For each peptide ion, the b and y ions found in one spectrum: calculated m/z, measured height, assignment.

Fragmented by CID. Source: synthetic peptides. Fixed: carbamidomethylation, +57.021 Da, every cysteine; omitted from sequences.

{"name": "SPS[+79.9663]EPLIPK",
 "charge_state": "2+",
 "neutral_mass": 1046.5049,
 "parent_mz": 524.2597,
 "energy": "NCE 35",
 "peaks": [[185.092,210,"b2"],[235.670,30,"y4^2"],[244.166,999,"y2"],[284.197,40,"y5^2"],[348.718,40,"y6^2"],[352.090,20,"b3"],[357.250,90,"y3"],[432.217,100,"y7^2"],[470.334,40,"y4"],[480.744,500,"y8^2"],[481.133,220,"b4"],[567.386,400,"y5"],[578.186,10,"b5"],[691.270,100,"b6"],[696.429,100,"y6"],[804.354,559,"b7"],[863.427,140,"y7"],[901.407,60,"b8"]]}

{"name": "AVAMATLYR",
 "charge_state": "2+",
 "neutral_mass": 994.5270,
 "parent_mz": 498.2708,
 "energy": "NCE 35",
 "peaks": [[171.113,170,"b2"],[175.119,30,"y1"],[242.150,170,"b3"],[338.182,220,"y2"],[373.190,150,"b4"],[413.218,190,"y7^2"],[444.228,250,"b5"],[451.266,130,"y3"],[462.752,10,"y8^2"],[545.275,90,"b6"],[552.314,420,"y4"],[623.351,490,"y5"],[658.359,130,"b7"],[754.392,290,"y6"],[821.423,60,"b8"],[825.429,999,"y7"]]}

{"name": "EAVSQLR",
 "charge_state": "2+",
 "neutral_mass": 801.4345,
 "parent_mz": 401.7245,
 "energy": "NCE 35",
 "peaks": [[175.119,270,"y1"],[201.087,50,"b2"],[252.150,30,"y4^2"],[288.203,649,"y2"],[300.155,70,"b3"],[301.685,310,"y5^2"],[416.262,310,"y3"],[503.294,999,"y4"],[602.362,140,"y5"]]}

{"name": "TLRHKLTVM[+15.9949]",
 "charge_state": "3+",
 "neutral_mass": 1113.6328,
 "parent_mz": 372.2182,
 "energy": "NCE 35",
 "peaks": [[166.053,150,"y1"],[254.653,10,"b4^2"],[265.122,10,"y2"],[318.701,50,"b5^2"],[375.243,20,"b6^2"],[425.767,50,"b7^2"],[450.758,50,"y7^2"],[475.301,999,"b8^2"],[507.300,30,"y8^2"],[508.299,30,"b4"]]}

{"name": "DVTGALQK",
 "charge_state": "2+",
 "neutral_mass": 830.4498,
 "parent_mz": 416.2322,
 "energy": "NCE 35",
 "peaks": [[147.113,20,"y1"],[215.103,320,"b2"],[309.184,60,"y6^2"],[316.150,80,"b3"],[358.719,10,"y7^2"],[373.172,20,"b4"],[388.255,80,"y3"],[444.209,40,"b5"],[459.293,80,"y4"],[516.314,150,"y5"],[617.362,999,"y6"],[685.352,40,"b7"]]}